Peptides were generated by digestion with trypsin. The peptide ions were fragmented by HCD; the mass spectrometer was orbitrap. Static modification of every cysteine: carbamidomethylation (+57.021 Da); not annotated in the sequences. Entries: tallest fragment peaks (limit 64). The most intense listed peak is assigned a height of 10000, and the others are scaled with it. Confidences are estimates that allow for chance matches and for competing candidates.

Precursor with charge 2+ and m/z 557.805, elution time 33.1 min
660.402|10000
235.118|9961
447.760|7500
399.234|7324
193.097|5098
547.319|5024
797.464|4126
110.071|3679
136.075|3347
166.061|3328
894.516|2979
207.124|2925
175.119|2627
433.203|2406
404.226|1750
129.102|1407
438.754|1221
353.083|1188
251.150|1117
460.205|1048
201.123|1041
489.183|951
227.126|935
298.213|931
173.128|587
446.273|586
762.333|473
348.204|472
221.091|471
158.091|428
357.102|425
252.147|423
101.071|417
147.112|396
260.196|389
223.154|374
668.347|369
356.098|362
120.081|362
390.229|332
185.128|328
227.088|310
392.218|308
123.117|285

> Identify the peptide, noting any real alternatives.
1. GYPHLTATVR (99%)

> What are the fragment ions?
110.07 [imm. H]; 136.08 [imm. Y]; 158.09 [y1-NH3]; 173.13 [int TV-CO]; 175.12 [y1]; 193.10 [a2]; 201.12 [int TV]; 207.12 [int PH-CO]; 221.09 [b2]; 223.15 [int HL-CO]; 235.12 [int PH]; 251.15 [int HL]; 348.20 [int PHL]; 390.23 [y7-H2O++]; 399.23 [y7++]; 438.75 [y8-H2O++]; 446.27 [y4]; 447.76 [y8++]; 547.32 [y5]; 660.40 [y6]; 797.46 [y7]; 894.52 [y8]

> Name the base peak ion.
m/z 660.402 = y6; the last 6 residues (LTATVR), charge 1+.